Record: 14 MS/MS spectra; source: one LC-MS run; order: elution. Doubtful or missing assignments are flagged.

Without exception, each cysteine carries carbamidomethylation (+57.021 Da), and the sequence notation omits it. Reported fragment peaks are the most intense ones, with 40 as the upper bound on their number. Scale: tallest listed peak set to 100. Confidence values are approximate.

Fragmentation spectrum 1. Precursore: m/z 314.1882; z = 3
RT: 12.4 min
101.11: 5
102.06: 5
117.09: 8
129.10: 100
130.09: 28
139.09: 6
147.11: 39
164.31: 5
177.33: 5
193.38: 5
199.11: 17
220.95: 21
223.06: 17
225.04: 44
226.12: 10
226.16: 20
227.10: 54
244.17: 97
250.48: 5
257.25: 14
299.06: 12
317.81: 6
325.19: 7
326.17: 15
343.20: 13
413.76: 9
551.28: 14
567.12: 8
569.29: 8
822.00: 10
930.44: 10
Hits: {"KPEVKDPK": 0.90}
Peak annotations: 101.11: a1; 102.06: immonium E; 129.10: y1-H2O; 130.09: y1-NH3; 147.11: y1; 226.16: b2; 244.17: y2; 326.17: internal PEV; 343.20: internal VKD

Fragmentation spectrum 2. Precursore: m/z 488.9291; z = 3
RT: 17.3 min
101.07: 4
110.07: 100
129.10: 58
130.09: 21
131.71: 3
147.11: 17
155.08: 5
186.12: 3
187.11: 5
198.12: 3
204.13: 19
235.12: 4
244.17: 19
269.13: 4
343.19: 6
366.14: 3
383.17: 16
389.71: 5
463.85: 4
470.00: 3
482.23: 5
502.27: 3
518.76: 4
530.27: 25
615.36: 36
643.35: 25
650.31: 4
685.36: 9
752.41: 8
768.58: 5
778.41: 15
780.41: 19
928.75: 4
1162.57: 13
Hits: {"QRGTSIHPGNNVGK": 0.90}
Peak annotations: 101.07: a1; 110.07: immonium H; 129.10: y1-H2O; 130.09: y1-NH3; 147.11: y1; 155.08: internal PG; 186.12: y2-H2O; 187.11: y2-NH3; 204.13: y2; 269.13: internal PGN; 343.19: y7(2+); 383.17: internal PGNN; 482.23: internal PGNNV; 502.27: a5; 530.27: b5; 615.36: a6; 643.35: b6; 685.36: y7; 752.41: a7; 780.41: b7; 1162.57: b11

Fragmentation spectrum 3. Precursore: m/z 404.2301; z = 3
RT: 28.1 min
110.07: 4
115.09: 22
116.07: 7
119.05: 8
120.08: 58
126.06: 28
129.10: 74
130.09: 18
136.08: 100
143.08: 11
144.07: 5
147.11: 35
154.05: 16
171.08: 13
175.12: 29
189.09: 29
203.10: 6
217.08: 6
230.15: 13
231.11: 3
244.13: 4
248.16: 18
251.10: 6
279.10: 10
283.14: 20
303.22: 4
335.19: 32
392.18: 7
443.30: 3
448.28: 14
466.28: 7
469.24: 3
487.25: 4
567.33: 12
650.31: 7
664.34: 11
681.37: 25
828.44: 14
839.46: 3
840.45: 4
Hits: {"AATKDYLISTK": 0.99}
Peak annotations: 115.09: a2; 116.07: y2-NH3(2+); 129.10: y1-H2O; 130.09: y1-NH3; 136.08: immonium Y; 143.08: b2; 147.11: y1; 171.08: internal ST-H2O; 189.09: internal ST; 230.15: y2-H2O; 244.13: b3; 248.16: y2; 251.10: internal DY-CO; 279.10: internal DY; 335.19: y3; 392.18: internal DYL; 448.28: y4; 469.24: b5-H2O; 487.25: b5; 650.31: b6; 839.46: y7
Likely co-fragmented peptide: SEYFNTYKR [z=3] - 175.12: y1; 217.08: b2; 303.22: y2; 466.28: y3; 567.33: y4; 681.37: y5; 828.44: y6

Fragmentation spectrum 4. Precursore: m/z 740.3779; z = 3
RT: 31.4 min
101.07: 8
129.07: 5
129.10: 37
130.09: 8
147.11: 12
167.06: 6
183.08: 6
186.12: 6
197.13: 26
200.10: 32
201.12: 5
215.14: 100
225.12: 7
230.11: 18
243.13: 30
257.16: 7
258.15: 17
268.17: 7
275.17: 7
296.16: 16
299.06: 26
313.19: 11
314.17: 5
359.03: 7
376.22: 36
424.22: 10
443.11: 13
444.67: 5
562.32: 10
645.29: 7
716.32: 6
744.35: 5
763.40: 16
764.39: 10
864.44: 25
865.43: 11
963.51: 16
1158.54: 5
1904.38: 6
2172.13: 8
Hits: {"ELAQATGDGKDAVVTSNSVTQK": 0.90}
Peak annotations: 101.07: immonium Q; 129.10: y1-H2O; 130.09: y1-NH3; 147.11: y1; 186.12: internal GK; 200.10: internal AQ; 201.12: internal VT; 215.14: a2; 225.12: b2-H2O; 230.11: internal TQ; 243.13: b2; 257.16: y2-H2O; 258.15: y2-NH3; 275.17: y2; 296.16: b3-H2O; 313.19: internal LAQ; 314.17: b3; 376.22: y3; 424.22: b4-H2O; 562.32: y5; 763.40: y7; 864.44: y8; 963.51: y9

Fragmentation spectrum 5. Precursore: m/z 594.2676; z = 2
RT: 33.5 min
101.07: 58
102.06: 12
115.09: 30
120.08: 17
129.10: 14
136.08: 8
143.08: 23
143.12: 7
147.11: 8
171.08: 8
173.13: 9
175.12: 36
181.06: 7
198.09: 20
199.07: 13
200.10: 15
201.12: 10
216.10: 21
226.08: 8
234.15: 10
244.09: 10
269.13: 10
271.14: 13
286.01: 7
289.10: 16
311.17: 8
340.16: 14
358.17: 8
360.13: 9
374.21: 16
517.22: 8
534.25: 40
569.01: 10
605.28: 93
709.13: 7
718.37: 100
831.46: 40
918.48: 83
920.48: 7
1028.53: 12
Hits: {"NEFSSM(+15.99)LESK": 0.90}
Peak annotations: 102.06: immonium E; 120.08: immonium F; 129.10: y1-H2O; 147.11: y1; 216.10: a2; 226.08: b2-H2O; 234.15: y2; 244.09: b2

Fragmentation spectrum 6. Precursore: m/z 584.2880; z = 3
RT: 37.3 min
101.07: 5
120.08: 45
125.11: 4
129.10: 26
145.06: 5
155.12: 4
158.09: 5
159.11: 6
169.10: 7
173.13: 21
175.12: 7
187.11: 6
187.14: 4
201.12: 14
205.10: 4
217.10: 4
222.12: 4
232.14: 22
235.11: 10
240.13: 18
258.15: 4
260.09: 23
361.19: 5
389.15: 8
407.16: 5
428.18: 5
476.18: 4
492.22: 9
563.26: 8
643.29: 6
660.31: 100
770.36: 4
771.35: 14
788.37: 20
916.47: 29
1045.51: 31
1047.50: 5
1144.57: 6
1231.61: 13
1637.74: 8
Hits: {"LSGDFSVEKQPAMEGR": 0.99}
Peak annotations: 101.07: immonium Q; 120.08: immonium F; 145.06: internal SG; 158.09: y1-NH3; 159.11: internal SV-CO; 169.10: internal PA; 173.13: a2; 175.12: y1; 187.11: internal SV; 201.12: b2; 217.10: internal FS-H2O; 232.14: y2; 235.11: internal FS; 240.13: b3-H2O; 258.15: b3; 260.09: internal SGD; 361.19: y3; 389.15: internal AMEG; 407.16: internal SGDF; 492.22: y4; 563.26: y5; 643.29: y6-NH3; 660.31: y6; 770.36: y7-H2O; 771.35: y7-NH3; 788.37: y7; 916.47: y8; 1045.51: y9; 1231.61: y11

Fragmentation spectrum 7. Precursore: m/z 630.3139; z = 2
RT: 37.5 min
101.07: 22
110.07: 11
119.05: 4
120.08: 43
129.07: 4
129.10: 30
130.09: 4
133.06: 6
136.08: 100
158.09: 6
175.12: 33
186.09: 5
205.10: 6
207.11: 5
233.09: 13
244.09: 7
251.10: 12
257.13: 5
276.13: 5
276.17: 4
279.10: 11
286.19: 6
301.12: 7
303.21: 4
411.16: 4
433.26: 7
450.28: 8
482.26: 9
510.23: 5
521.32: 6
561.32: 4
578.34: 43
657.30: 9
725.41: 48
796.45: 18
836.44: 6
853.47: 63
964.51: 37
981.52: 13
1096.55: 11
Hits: {"YDQGAFGAFKR": 0.99}
Peak annotations: 101.07: immonium Q; 120.08: immonium F; 129.07: internal GA; 136.08: immonium Y; 158.09: y1-NH3; 175.12: y1; 186.09: internal QG; 205.10: internal FG; 244.09: internal DQ; 251.10: a2; 257.13: internal QGA; 276.13: internal GAF; 276.17: internal FK; 279.10: b2; 286.19: y2-NH3; 301.12: internal DQG; 303.21: y2; 433.26: y3-NH3; 450.28: y3; 521.32: y4; 561.32: y5-NH3; 578.34: y5; 725.41: y6; 796.45: y7; 836.44: y8-NH3; 853.47: y8; 964.51: y9-NH3; 981.52: y9; 1096.55: y10

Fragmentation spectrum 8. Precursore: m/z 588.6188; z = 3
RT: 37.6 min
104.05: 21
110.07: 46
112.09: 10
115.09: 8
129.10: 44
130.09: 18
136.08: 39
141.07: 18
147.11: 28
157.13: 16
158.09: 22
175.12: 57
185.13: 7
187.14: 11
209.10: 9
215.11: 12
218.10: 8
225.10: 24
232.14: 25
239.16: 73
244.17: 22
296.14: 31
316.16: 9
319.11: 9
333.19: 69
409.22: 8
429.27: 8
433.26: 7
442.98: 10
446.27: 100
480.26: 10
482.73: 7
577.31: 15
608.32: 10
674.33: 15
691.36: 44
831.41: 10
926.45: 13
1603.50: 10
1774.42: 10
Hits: {"IASHAQFNGM(+15.99)NMLTGR": 0.99}
Peak annotations: 104.05: immonium M; 110.07: immonium H; 112.09: immonium R-NH3; 157.13: a2; 158.09: y1-NH3; 175.12: y1; 185.13: b2; 209.10: internal HA; 215.11: y2-NH3; 225.10: internal SH; 232.14: y2; 244.17: a3; 296.14: internal ASH; 316.16: y3-NH3; 319.11: internal NGM(+15.99); 333.19: y3; 409.22: b4; 446.27: y4; 480.26: b5; 577.31: y5; 608.32: b6; 674.33: y6-NH3; 691.36: y6; 831.41: y8-CH4SO; 926.45: b9

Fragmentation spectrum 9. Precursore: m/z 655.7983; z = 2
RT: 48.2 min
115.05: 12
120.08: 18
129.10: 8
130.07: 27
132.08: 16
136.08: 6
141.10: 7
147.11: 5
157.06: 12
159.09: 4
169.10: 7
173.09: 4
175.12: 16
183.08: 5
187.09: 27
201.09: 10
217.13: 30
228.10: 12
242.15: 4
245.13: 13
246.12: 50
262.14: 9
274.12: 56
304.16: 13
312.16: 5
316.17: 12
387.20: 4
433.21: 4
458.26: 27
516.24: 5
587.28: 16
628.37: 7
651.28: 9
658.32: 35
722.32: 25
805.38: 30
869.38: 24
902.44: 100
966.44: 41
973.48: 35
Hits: {"SWAPFAAM(+15.99)EER": 0.99}
Peak annotations: 120.08: immonium F; 159.09: immonium W; 175.12: y1; 246.12: a2; 274.12: b2; 304.16: y2; 316.17: internal APF; 387.20: internal APFA; 433.21: y3; 516.24: y4-CH4SO; 587.28: y5-CH4SO; 651.28: y5; 658.32: y6-CH4SO; 722.32: y6; 805.38: y7-CH4SO; 869.38: y7; 902.44: y8-CH4SO; 966.44: y8; 973.48: y9-CH4SO

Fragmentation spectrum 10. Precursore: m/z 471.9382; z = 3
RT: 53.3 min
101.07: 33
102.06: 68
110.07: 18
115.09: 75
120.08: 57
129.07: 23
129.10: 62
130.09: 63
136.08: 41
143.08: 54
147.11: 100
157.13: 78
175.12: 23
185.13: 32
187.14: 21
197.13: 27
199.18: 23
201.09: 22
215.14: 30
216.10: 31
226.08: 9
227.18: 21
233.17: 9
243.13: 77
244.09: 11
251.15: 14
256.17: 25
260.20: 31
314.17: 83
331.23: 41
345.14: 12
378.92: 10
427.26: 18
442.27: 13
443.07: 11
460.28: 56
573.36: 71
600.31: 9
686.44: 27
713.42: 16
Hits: {"AALTNEQIIEAIK": 0.99}
Peak annotations: 101.07: immonium Q; 102.06: immonium E; 115.09: a2; 129.10: y1-H2O; 130.09: y1-NH3; 143.08: b2; 147.11: y1; 256.17: b3; 260.20: y2; 314.17: internal IEA; 331.23: y3; 345.14: internal TNE; 427.26: internal IIEA; 442.27: y4-H2O; 460.28: y4; 573.36: y5; 600.31: b6; 686.44: y6

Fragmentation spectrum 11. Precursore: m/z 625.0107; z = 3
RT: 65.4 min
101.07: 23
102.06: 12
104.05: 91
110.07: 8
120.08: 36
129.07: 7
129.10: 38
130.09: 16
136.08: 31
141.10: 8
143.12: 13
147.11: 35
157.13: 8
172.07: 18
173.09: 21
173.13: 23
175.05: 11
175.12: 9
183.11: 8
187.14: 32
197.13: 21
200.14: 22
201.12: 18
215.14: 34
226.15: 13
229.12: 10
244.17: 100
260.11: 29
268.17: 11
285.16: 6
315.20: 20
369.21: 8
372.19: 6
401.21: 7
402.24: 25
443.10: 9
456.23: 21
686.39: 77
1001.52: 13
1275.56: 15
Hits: {"AGMLTITAIDTVGNISAPK": 0.90}
Peak annotations: 101.07: a2; 104.05: immonium M; 129.07: b2; 129.10: y1-H2O; 130.09: y1-NH3; 147.11: y1; 172.07: internal GN; 173.09: internal TA; 173.13: internal TV-CO; 183.11: internal TV-H2O; 187.14: internal LT-CO; 197.13: internal LT-H2O; 201.12: internal TV; 215.14: internal LT; 226.15: y2-H2O; 229.12: internal ID; 244.17: y2; 260.11: b3; 285.16: internal GNI; 315.20: y3; 369.21: internal ISAP; 372.19: internal TVGN; 401.21: internal TAID; 402.24: y4; 456.23: b5-H2O; 686.39: y7; 1001.52: y10

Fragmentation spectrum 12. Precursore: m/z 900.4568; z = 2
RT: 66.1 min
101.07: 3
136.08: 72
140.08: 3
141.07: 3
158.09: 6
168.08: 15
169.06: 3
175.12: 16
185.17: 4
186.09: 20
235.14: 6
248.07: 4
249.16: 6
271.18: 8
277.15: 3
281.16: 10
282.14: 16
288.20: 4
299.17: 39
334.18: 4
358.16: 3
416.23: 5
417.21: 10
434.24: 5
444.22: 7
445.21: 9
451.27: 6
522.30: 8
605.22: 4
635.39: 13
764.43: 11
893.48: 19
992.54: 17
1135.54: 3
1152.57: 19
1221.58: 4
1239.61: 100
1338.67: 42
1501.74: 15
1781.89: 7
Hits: {"QGLYVSCVEEIAYLR": 0.99}
Peak annotations: 101.07: a1; 136.08: immonium Y; 158.09: a2; 168.08: b2-H2O; 169.06: b2-NH3; 175.12: y1; 186.09: b2; 248.07: internal SC; 249.16: internal LY-CO; 271.18: a3; 277.15: internal LY; 281.16: b3-H2O; 282.14: b3-NH3; 288.20: y2; 299.17: b3; 334.18: internal GLY; 358.16: internal VEE; 434.24: y3-NH3; 444.22: b4-H2O; 445.21: b4-NH3; 451.27: y3; 522.30: y4; 635.39: y5; 764.43: y6; 893.48: y7; 992.54: y8; 1135.54: y9-NH3; 1152.57: y9; 1239.61: y10; 1338.67: y11; 1501.74: y12

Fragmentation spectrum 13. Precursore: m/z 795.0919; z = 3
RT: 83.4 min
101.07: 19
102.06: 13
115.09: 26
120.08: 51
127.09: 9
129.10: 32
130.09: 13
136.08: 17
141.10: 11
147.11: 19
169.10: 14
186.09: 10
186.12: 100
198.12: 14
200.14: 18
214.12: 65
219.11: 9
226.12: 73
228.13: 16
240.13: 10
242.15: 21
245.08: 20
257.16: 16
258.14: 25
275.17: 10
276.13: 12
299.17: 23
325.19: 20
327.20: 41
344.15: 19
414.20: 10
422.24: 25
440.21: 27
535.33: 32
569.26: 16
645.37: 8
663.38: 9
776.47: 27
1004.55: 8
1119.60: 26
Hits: {"NVLANIDAEPQVDEVLQLFQK": 0.90}
Peak annotations: 101.07: immonium Q; 102.06: immonium E; 120.08: immonium F; 129.10: y1-H2O; 130.09: y1-NH3; 147.11: y1; 186.09: internal AN; 186.12: a2; 198.12: internal PQ-CO; 200.14: internal NI-CO; 214.12: b2; 226.12: internal PQ; 228.13: internal NI; 242.15: internal LQ; 245.08: internal DE; 257.16: y2-H2O; 258.14: y2-NH3; 275.17: y2; 276.13: internal FQ; 299.17: internal LAN; 325.19: internal PQV; 327.20: b3; 344.15: internal VDE; 414.20: internal ANID; 422.24: y3; 440.21: internal PQVD; 535.33: y4; 569.26: internal PQVDE; 663.38: y5; 776.47: y6; 1119.60: y9

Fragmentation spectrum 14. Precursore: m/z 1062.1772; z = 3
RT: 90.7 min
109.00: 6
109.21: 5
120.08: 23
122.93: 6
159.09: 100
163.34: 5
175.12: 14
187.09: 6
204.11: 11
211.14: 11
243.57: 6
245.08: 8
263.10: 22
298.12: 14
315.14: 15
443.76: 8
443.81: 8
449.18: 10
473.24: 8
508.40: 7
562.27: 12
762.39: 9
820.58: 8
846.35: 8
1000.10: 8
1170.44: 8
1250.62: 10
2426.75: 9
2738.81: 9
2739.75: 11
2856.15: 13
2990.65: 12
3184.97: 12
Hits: {"FDWQPLFDEEDVVNTVNQFVTVSYHR": 0.60}
Peak annotations: 120.08: immonium F; 159.09: immonium W; 175.12: y1; 211.14: internal PL; 245.08: internal DE; 263.10: b2; 315.14: internal WQ; 449.18: b3; 473.24: internal PLFD; 562.27: y4; 762.39: y6; 1250.62: y10

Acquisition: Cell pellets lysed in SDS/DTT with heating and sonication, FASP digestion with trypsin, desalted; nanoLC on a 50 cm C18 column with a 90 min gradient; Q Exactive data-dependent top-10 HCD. Conditions of this sample: material: cell pellet. The proteins underwent trypsin digestion. Acquisition instrument: Q Exactive.